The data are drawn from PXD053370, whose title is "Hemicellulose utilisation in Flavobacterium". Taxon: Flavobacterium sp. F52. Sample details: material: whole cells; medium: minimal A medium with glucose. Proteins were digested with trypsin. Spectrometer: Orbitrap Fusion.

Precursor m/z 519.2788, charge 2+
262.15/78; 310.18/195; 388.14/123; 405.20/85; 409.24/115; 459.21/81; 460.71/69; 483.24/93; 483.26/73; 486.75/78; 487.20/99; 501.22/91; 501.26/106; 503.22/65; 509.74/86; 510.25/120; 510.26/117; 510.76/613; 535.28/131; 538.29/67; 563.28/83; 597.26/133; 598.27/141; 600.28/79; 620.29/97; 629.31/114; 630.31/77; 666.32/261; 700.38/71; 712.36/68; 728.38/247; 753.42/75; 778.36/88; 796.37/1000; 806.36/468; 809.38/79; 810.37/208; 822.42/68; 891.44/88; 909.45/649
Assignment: KIEEEVYK
Posterior probability: 0.99
Mods: none
Formula: C47H76N10O16
Theoretical neutral mass: 1036.5441 Da
Bonds covered: 6 of 7
Neutral mass: 1036.543 Da
Fragment ions: [(310.18, "y2"), (388.14, "internal EEE"), (409.24, "y3"), (483.24, "b4-NH3"), (487.20, "internal EEEV"), (501.22, "internal IEEE"), (510.76, "p-NH3²⁺"), (538.29, "y4"), (629.31, "b5"), (700.38, "a6"), (728.38, "b6"), (778.36, "y6-H2O"), (796.37, "y6"), (891.44, "b7"), (909.45, "y7")]